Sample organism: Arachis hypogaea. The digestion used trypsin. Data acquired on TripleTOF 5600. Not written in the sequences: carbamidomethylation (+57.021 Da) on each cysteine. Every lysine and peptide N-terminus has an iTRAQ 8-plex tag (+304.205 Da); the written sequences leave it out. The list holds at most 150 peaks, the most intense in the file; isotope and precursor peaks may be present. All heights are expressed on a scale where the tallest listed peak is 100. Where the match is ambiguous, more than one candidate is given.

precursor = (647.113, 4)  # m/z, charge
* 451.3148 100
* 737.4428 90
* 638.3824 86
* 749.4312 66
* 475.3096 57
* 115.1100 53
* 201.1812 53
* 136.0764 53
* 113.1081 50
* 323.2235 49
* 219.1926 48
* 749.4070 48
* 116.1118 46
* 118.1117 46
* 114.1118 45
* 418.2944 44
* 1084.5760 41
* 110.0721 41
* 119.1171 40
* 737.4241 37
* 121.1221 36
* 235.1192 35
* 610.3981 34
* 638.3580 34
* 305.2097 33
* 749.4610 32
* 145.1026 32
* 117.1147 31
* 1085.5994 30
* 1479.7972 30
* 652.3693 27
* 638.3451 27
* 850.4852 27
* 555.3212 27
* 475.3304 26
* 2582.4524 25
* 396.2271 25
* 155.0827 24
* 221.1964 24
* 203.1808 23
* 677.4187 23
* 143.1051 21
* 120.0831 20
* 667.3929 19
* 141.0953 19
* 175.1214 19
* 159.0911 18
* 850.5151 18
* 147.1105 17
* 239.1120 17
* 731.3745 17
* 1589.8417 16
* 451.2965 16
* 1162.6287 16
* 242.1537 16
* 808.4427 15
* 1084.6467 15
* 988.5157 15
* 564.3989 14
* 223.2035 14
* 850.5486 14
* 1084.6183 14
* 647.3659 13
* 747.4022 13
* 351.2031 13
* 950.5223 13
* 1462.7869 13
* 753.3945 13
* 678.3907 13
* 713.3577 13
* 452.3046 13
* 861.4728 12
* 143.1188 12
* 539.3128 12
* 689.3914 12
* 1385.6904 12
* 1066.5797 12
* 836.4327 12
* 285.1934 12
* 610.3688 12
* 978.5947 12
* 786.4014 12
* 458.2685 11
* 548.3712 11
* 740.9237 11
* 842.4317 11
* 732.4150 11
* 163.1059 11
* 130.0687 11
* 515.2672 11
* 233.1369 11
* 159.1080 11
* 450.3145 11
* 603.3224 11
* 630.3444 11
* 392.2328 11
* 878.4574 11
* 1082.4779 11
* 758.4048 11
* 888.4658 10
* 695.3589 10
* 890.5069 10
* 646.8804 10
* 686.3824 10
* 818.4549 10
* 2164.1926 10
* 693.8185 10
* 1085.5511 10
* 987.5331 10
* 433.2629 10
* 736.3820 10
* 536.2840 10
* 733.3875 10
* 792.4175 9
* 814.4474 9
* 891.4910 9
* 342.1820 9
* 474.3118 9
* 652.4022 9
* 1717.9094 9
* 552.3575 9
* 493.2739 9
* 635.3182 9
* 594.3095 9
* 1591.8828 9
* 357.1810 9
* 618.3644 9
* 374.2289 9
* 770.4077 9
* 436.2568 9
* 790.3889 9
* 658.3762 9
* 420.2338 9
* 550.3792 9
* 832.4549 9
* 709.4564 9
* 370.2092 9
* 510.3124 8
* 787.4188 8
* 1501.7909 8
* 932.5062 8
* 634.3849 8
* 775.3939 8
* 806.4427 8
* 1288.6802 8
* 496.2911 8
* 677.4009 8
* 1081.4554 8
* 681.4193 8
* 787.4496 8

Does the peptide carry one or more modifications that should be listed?
None to report.

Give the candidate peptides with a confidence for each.
IGYVLQQPGLQPHTPPPPVSR [0.99]

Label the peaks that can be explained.
110.0721: immonium H
113.1081: tag reporter
114.1118: tag reporter
115.1100: tag reporter
116.1118: tag reporter
117.1147: tag reporter
118.1117: tag reporter
119.1171: tag reporter
121.1221: tag reporter
136.0764: immonium Y
175.1214: y1
305.2097: tag ion
370.2092: int LQQ
418.2944: b1
458.2685: y4
475.3096: b2
493.2739: int PGLQP
555.3212: y5
610.3981: a3
638.3824: b3
652.3693: y6
732.4150: y7-NH3
737.4428: b4
749.4312: y7
832.4549: y8-H2O
850.4852: y8
850.5486: b5
978.5947: b6
987.5331: y9
1066.5797: y10-H2O
1084.5760: y10
1162.6287: b19^2
1462.7869: y14-NH3
1479.7972: y14
1589.8417: y15-H2O
1717.9094: y16-H2O

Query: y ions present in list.
y1, y4, y5, y6, y7, y8, y9, y10 and y14.

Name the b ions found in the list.
b1, b2, b3, b4, b5, b6 and b19.